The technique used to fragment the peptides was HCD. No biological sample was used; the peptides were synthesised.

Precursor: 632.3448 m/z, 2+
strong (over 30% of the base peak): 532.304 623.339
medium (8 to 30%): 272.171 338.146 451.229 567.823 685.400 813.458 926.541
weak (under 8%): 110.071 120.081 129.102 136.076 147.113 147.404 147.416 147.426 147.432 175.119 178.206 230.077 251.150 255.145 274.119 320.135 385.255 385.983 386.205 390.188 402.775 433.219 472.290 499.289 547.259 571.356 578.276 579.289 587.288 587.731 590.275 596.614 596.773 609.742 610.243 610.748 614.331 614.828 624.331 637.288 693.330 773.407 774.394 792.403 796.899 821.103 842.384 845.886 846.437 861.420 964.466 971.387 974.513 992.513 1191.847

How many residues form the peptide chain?
Peptide length = 11 residues.

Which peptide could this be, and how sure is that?
EAHLQNVSLPR
Assignment confidence: confident, 99%
Could also be: none

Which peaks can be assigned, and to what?
* 110.071 = imm. H
* 175.119 = y1
* 251.150 = int. HL
* 255.145 = y2-NH3
* 272.171 = y2
* 320.135 = b3-H2O
* 338.146 = b3
* 385.255 = y3
* 433.219 = b4-H2O
* 451.229 = b4
* 472.290 = y4
* 532.304 = y9++
* 567.823 = y10++
* 571.356 = y5
* 579.289 = b5
* 623.339 = precursor-H2O++
* 685.400 = y6
* 693.330 = b6
* 774.394 = b7-H2O
* 792.403 = b7
* 813.458 = y7
* 861.420 = b8-H2O
* 926.541 = y8
* 974.513 = b9-H2O
* 992.513 = b9

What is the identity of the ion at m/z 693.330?
The m/z 693.330 peak is b6, meaning the first 6 residues (EAHLQN), charge 1+.

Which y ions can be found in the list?
y1, y2, y3, y4, y5, y6, y7, y8, y9 and y10.